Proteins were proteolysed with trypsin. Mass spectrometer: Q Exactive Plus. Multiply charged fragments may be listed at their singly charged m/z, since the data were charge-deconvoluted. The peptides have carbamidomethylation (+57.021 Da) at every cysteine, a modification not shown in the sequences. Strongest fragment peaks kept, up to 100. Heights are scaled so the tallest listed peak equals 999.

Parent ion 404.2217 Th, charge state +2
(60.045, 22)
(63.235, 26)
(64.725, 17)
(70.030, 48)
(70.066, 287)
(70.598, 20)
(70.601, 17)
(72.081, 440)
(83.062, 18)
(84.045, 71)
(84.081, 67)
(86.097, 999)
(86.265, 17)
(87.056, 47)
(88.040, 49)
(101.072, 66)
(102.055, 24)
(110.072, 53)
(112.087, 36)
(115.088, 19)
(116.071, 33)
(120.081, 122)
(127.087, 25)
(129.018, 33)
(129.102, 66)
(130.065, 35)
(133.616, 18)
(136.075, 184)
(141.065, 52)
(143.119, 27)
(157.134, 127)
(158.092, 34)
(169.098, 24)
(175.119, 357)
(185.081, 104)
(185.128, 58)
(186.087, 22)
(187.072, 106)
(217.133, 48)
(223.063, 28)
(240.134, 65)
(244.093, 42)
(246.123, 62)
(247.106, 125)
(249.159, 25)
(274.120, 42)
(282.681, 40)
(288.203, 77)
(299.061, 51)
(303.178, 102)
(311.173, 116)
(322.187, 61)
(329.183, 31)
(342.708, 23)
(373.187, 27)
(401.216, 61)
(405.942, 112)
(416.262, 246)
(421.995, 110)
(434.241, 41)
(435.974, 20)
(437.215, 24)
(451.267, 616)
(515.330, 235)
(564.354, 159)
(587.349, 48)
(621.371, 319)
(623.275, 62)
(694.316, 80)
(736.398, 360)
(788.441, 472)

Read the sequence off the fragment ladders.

Taking the precursor at m/z 404.2217 with its charge of 2+, we get a neutral mass of 806.429 Da.

y ladder, starting at 19.018 for water plus a proton, read from the C-terminus:
y1 175.119: +156.101 = R
y2 288.203: +113.084 = L/I
y3 451.267: +163.064 = Y
y4 564.354: +113.087 = L/I
y5 621.371: +57.017 = G
y6 736.398: +115.027 = possibly D
Delta (MH+ - last y): 71.04 = A

b series from the N-terminal end, starting value H+ (1.007):
b? 187.072: +186.065 = possibly W, or A + D, or E + G (order not shown)
b? 244.093: +57.021 = G

So far the sequence reads A<115.027>GLYLR, with masses in place of the unread parts. L stands for leucine or isoleucine, which have the same mass.

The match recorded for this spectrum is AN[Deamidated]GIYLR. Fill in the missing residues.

- N[Deamidated]: calculated 115.027, observed 115.027
Its calculated mass is 806.429 Da, and the precursor gives 806.429.

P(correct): 99%
Labelled peaks: 86.097: immonium L/I; 451.267: y3+; 736.398: y6+; 175.119: y1+; 621.371: y5+; 136.075: immonium Y; 564.354: y4+; 187.072: b2+; 288.203: y2+; 244.093: b3+; 434.241: y3-NH3+; 282.681: y4++; 112.087: immonium R-NH3; 158.092: y1-NH3+